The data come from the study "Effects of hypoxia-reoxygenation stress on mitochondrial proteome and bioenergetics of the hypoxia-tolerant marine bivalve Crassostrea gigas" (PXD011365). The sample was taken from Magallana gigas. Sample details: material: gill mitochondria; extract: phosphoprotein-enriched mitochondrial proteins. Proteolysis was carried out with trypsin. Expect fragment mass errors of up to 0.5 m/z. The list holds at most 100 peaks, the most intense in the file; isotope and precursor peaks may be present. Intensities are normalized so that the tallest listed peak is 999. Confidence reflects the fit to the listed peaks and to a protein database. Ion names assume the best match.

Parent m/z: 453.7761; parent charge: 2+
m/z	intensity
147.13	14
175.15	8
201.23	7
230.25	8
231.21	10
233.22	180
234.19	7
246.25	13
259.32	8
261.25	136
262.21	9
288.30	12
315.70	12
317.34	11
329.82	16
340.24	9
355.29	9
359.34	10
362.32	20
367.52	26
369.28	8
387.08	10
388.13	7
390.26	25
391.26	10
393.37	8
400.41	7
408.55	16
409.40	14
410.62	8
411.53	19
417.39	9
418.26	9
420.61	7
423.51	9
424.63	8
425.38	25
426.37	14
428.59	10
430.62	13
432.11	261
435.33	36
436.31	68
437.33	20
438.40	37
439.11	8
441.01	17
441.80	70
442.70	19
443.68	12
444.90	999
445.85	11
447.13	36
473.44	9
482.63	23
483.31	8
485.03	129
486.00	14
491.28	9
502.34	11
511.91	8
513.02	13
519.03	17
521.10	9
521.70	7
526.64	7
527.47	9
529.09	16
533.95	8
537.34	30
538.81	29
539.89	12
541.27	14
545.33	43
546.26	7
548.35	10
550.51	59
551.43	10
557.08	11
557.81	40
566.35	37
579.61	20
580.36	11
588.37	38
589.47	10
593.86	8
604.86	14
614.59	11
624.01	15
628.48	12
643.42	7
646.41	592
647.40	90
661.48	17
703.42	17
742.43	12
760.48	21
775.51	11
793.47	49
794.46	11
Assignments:
545.33,y4
646.41,y5
793.47,y6
261.25,b2
362.32,b3
760.48,b6
233.22,a2
444.90,precursor-H2O²⁺
546.26,y4 13C
647.40,y5 13C
794.46,y6 13C
Sequence: LFTWIVK [very strong]
PTMs: none
Precursor error: +0.2 ppm
Share of listed intensity explained: 55%
Measured neutral mass: 905.538 Da